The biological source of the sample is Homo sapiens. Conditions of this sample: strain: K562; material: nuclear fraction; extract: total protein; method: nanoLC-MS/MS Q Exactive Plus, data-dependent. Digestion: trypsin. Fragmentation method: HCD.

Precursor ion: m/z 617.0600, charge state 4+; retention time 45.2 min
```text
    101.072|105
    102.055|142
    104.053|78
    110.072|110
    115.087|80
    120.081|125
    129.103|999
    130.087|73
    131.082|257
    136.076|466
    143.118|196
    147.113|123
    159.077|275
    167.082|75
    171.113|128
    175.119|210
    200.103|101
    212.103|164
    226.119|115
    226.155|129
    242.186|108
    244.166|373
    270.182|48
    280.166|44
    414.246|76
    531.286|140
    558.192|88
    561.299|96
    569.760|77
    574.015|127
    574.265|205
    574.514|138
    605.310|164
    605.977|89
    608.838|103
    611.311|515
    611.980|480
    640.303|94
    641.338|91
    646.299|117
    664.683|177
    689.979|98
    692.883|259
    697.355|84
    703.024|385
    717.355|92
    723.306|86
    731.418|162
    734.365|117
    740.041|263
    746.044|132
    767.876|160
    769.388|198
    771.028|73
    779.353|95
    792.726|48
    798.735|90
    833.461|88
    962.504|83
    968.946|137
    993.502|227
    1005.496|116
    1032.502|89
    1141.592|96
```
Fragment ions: y1 = 147.113, y2 = 244.166, y12++ = 692.883, y18+++ = 664.683, y19+++ = 703.024, y21+++ = 769.388, b2 = 159.077, y1-H2O = 129.103, y1-NH3 = 130.087, y2-H2O = 226.155, b3-H2O = 212.103, a2 = 131.082, Q immonium = 101.072, E immonium = 102.055, H immonium = 110.072, F immonium = 120.081
Leading candidate: ASAQDAGDHVQPPEGRDFTLKPK with an M+1 precursor [likely, 80%]; ASAQDAGDHVQ(deam)PPEGRDFTLKPK [unlikely, 5%]; ASAQ(deam)DAGDHVQPPEGRDFTLKPK [unlikely, 5%]
Organism: Homo sapiens | Measured neutral mass: 2464.211 Da (M+1 peak)